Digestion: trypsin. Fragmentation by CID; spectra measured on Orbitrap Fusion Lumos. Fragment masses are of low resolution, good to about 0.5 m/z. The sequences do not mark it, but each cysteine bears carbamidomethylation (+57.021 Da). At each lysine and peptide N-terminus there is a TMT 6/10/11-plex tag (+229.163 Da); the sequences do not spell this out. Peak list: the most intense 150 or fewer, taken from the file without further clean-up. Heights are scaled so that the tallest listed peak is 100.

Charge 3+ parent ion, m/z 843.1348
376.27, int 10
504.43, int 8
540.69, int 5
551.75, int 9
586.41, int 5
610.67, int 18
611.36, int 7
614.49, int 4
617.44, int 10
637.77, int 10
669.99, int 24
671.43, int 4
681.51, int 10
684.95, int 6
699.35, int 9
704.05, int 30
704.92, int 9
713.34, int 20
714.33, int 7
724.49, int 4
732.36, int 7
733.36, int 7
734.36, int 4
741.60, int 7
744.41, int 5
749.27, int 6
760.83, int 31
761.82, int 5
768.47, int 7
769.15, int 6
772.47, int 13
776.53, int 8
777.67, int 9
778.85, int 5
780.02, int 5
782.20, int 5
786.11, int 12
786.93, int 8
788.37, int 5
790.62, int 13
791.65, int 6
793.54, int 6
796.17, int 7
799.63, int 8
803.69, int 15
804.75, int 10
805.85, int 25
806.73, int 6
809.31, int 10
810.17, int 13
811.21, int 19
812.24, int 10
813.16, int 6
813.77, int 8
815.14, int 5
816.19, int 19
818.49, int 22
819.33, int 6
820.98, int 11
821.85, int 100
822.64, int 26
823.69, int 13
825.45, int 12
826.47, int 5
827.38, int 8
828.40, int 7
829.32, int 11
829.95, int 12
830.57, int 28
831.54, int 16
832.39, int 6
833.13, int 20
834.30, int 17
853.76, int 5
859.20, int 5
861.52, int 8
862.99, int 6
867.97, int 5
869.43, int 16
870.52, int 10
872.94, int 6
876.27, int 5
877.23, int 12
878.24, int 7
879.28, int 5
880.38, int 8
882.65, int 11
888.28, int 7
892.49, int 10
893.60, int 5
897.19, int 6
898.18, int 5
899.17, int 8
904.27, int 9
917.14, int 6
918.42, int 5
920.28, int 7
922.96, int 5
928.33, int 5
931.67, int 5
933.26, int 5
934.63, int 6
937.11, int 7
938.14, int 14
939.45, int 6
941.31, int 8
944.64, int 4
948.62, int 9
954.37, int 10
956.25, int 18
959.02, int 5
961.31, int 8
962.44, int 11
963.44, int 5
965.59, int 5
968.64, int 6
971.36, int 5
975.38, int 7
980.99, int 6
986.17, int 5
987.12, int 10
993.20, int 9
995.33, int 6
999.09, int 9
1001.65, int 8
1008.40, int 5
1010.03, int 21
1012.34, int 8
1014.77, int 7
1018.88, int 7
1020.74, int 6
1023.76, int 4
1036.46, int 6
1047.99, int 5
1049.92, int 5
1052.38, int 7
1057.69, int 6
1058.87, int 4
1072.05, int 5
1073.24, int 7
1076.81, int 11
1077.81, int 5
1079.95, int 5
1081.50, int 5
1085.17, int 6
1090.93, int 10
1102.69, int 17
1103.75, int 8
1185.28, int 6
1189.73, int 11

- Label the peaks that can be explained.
  376.27 y1; 504.43 y2; 617.44 y3; 669.99 b10^2+; 713.34 b11^2+; 732.36 b4; 818.49 b13^2+; 821.85 y5; 829.95 y14^2+; 869.43 b5; 870.52 b5 isotope; 882.65 b15^2+; 892.49 y6; 893.60 y6 isotope; 948.62 b6-H2O; 956.25 b16^2+; 1102.69 y8; 1103.75 y8 isotope; 1189.73 y9

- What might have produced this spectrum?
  {"M[+15.9949]ELLHPLGSDSPIAGFLQK": "confident"}

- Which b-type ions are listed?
  b4, b5, b10, b11, b13, b15 and b16.

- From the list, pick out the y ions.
  y1, y2, y3, y5, y6, y8, y9 and y14.

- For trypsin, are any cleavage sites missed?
  No site was missed.